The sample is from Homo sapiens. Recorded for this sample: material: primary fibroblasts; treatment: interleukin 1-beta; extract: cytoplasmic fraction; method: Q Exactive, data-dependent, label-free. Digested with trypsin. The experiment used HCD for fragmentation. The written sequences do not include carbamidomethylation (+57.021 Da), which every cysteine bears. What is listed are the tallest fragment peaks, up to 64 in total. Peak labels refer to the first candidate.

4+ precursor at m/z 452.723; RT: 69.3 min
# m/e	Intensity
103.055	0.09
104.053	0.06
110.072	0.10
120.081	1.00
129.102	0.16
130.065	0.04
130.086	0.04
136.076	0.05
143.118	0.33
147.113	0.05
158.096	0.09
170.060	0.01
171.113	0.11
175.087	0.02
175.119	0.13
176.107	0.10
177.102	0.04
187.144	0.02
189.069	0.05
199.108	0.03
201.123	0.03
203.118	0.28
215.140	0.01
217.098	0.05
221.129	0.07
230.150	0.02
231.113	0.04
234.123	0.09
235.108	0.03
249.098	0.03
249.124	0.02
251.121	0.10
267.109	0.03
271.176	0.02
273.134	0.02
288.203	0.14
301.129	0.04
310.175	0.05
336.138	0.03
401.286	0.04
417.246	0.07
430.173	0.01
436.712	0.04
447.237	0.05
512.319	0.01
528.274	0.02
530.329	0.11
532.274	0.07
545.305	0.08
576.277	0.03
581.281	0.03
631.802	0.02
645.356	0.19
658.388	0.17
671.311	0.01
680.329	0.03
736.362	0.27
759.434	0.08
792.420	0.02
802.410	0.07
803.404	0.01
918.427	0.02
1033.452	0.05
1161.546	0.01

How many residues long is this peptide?
Residue count: 15.

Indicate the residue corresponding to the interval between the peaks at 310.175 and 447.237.
gap=137.062; residue=histidine (H); residue mass=137.059

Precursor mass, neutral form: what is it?
The m/z less the proton mass (1.00728), all multiplied by 4, is 1806.863 Da.

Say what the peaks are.
| m/z | ion |
|---|---|
| 147.113 | y1 +K |
| 310.175 | y2 +Y |
| 447.237 | y3 +H |
| 576.277 | y4 +E |
| 803.404 | y6 +NL |
| 918.427 | y7 +D |
| 1033.452 | y8 +D |
| 1161.546 | y9 +K |
| 581.281 | y9++ |
| 631.802 | y10++ +T |
| 680.329 | y11++ +P |
| 336.138 | b3 +FMG |
| 129.102 | y1-H2O |
| 130.086 | y1-NH3 |
| 436.712 | b8-H2O++ |
| 251.121 | a2 |
| 430.173 | int EHY |
| 104.053 | Imm-M |
| 110.072 | Imm-H |
| 120.081 | Imm-F |
| 136.076 | Imm-Y |

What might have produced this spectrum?
FMGLPTKDDNLEHYK
Est. probability: 0.99